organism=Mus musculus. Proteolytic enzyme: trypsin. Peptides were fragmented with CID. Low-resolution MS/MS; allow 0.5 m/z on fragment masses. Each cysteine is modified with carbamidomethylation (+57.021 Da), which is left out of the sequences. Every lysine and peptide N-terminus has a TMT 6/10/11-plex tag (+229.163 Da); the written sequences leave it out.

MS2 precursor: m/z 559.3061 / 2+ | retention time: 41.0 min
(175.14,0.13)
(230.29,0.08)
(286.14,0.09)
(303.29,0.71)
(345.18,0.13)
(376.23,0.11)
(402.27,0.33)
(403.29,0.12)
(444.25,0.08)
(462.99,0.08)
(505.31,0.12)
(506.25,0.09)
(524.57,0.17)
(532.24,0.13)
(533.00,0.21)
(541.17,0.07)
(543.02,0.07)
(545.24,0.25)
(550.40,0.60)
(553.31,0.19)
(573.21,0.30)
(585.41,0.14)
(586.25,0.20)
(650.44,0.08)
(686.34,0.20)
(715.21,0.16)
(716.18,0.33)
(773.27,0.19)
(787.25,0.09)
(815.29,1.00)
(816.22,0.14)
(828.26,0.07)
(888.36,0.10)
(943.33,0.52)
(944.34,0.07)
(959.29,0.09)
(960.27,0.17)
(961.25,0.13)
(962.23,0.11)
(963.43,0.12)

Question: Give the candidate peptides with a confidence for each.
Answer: DVELEQR (firm)

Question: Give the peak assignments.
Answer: 175.14 y1, 286.14 y2-17, 303.29 y2, 345.18 b1, 444.25 b2, 545.24 y4 or a3, 550.40 precursor-18^2+, 573.21 b3, 686.34 b4, 773.27 y6, 815.29 b5, 816.22 b5 13C, 943.33 b6, 944.34 b6 13C